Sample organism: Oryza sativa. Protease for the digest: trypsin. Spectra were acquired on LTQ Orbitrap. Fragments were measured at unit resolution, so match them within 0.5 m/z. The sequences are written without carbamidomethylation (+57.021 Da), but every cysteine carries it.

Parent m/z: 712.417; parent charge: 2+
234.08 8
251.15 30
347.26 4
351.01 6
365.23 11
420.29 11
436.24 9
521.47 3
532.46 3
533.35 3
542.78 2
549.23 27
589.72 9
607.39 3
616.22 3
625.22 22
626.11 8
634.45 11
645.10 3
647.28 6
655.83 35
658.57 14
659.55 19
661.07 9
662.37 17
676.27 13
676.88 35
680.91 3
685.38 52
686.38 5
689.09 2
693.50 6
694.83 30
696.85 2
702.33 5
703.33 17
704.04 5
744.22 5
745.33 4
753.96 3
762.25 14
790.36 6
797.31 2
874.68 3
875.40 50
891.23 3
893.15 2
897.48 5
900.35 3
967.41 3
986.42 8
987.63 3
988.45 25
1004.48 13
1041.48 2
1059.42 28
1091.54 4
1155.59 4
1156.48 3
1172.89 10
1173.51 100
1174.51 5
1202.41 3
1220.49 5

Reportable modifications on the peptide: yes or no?
No reportable modification.

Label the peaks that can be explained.
y4	420.29
y5 +I	533.35
y6 +T	634.45
y7 +Q	762.25
y8 +L	875.40
y9 +I	988.45
y10 +A	1059.42
y11 +N	1173.51
y12²⁺ +H	655.83
b2 +IH	251.15
b3 +N	365.23
b4 +A	436.24
b5 +I	549.23
b6 +L	662.37
b7 +Q	790.36
b8 +T	891.23
b9 +I	1004.48
b10 +S	1091.54
b11 +E	1220.49
y6-H2O	616.22
y7-H2O	744.22
y10-H2O	1041.48
y11-H2O	1155.59
b2-NH3	234.08
b3-H2O	347.26
b9-H2O	986.42
p-H2O²⁺	703.33
y11 M+1	1174.51

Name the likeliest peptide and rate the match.
IHNAILQTISEGK (confidence 99%)

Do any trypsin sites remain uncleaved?
None.

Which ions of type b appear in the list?
b2, b3, b4, b5, b6, b7, b8, b9, b10 and b11.